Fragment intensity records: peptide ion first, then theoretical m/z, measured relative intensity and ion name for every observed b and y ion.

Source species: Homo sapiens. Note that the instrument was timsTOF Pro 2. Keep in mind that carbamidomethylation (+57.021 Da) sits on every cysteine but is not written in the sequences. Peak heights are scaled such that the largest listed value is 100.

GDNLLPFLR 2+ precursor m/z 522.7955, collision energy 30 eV
287.099 25 b3
400.183 24 b4
532.324 100 y4
645.408 23 y5
757.388 18 b7
758.492 17 y6
872.535 12 y7

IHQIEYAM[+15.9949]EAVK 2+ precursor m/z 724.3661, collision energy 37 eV
317.218 93 y3
379.209 79 b3
446.261 95 y4
492.293 66 b4
593.296 60 y5
621.336 66 b5
664.333 100 y6
827.397 10 y7
956.439 70 y8
1069.523 44 y9
1197.582 84 y10

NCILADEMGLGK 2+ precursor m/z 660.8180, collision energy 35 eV
275.081 100 b2
317.218 78 y3
388.165 74 b3
501.249 49 b4
505.280 63 y5
634.323 60 y6
749.350 39 y7
820.387 34 y8
933.471 5 y9
1046.555 68 y10
1117.502 52 b10

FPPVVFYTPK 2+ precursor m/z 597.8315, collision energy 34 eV
244.166 100 y2
245.128 34 b2
342.181 68 b3
345.213 45 y3
441.250 62 b4
508.277 67 y4
540.318 6 b5
655.345 35 y5
754.413 68 y6
853.482 15 y7
950.535 58 y8
1047.587 40 y9

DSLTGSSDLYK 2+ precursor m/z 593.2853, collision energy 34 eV
310.176 45 y2
417.198 47 b4
625.319 33 y5
712.351 35 y6
769.373 100 y7
870.420 64 y8
876.395 13 b9
983.504 23 y9
1039.458 41 b10

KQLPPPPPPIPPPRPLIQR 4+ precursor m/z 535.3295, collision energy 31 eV
282.679 39 b5²⁺
331.205 30 b6²⁺
370.245 25 b3
379.732 27 b7²⁺
467.298 100 b4
488.806 44 y8²⁺
537.333 67 y9²⁺
564.350 35 b5
593.875 29 y10²⁺
626.398 18 y5
642.401 55 y11²⁺
661.403 9 b6
690.927 74 y12²⁺
739.454 47 y13²⁺
758.456 18 b7
787.980 17 y14²⁺
879.552 19 y7
918.567 10 b17²⁺
976.605 10 y8
1073.658 14 y9
1283.795 19 y11
1380.847 21 y12

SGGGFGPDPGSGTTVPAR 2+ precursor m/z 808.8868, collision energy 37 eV
343.209 100 y3
406.172 20 b5
442.277 24 y4
463.194 31 b6
543.325 13 y5
560.246 19 b7
644.373 20 y6
675.273 30 b8
701.394 16 y7
772.326 21 b9
788.426 12 y8
829.348 29 b10
845.448 19 y9
916.380 11 b11
942.500 35 y10
1154.580 21 y12
1175.496 15 b14
1211.601 21 y13
1274.565 13 b15
1358.670 8 y14
1442.655 16 b17

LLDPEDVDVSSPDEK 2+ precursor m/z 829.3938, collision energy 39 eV
276.155 50 y2
342.202 58 b3
488.235 96 y4
568.298 100 b5
575.267 52 y5
662.299 82 y6
683.325 31 b6
761.368 62 y7
782.393 45 b7
876.395 74 y8
897.420 45 b8
996.488 13 b9
1083.520 42 b10
1219.532 45 y11
1316.585 23 y12
1431.612 38 y13
1544.696 11 y14